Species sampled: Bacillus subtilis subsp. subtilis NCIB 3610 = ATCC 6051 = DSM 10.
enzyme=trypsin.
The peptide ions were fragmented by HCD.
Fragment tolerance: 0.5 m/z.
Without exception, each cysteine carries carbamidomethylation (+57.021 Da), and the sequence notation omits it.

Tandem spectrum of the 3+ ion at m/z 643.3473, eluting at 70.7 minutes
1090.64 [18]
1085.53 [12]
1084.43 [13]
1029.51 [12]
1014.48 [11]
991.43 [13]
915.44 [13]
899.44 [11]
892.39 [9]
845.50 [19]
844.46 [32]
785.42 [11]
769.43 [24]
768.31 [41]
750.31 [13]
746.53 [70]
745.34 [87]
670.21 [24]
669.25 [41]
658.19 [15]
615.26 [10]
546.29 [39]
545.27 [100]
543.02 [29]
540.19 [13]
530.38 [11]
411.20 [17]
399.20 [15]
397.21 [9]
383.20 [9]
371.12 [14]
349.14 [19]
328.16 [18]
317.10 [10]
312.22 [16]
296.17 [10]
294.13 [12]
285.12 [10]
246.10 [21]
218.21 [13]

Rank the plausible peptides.
1) PTIVEEVMNAVSIPVMAK, probability 99%

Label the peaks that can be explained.
218.21 y2, 294.13 b3-H2O, 312.22 b3, 349.14 y3, 383.20 a4, 411.20 b4, 540.19 b5, 543.02 b10++, 545.27 y5, 546.29 y5 M+1, 658.19 y6, 669.25 b6, 670.21 b6 M+1, 745.34 y7, 750.31 b7-H2O or y14-H2O++, 768.31 b7, 769.43 b7 M+1, 844.46 y8, 845.50 y8 M+1, 899.44 b8, 915.44 y9, 1029.51 y10, 1084.43 b10

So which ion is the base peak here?
m/z 545.27, ion y5, the last 5 residues (PVMAK), charge 1+.

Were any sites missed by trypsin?
No missed cleavages.